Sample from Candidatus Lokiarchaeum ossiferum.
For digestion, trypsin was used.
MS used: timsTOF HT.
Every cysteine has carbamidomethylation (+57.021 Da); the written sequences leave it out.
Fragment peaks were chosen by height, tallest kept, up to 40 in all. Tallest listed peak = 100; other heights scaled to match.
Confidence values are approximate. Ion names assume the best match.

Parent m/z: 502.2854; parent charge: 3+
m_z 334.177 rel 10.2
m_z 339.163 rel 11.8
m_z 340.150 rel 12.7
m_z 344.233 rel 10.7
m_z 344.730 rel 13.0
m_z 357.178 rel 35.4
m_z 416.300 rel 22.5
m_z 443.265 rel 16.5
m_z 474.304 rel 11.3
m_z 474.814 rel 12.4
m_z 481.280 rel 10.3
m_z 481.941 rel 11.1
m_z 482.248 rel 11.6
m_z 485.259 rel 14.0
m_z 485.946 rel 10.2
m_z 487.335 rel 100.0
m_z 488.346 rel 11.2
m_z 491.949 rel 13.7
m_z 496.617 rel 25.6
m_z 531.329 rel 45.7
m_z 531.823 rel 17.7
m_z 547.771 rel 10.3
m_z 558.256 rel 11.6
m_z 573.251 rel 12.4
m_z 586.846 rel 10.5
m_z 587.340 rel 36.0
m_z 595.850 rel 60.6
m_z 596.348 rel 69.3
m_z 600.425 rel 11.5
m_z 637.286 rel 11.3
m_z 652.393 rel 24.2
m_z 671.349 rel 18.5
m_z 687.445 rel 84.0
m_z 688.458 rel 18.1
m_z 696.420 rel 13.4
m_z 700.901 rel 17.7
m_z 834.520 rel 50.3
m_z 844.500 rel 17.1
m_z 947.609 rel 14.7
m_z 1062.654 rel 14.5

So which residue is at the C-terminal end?
Arginine, symbol R.

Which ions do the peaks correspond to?
  416.300 y3 +LKR
  487.335 y4 +A
  600.425 y5 +L
  687.445 y6 +S
  344.233 y6²⁺
  834.520 y7 +F
  947.609 y8 +L
  474.304 y8²⁺
  531.329 y9²⁺ +N
  595.850 y10²⁺ +E
  652.393 y11²⁺ +I
  558.256 b5
  671.349 b6 +L
  586.846 y10-H2O²⁺
  587.340 y10-NH3²⁺
  496.617 precursor-NH3³⁺
  357.178 int IEN
  596.348 y10²⁺ M+1

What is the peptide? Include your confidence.
  NSIENLFSLALKR [0.99]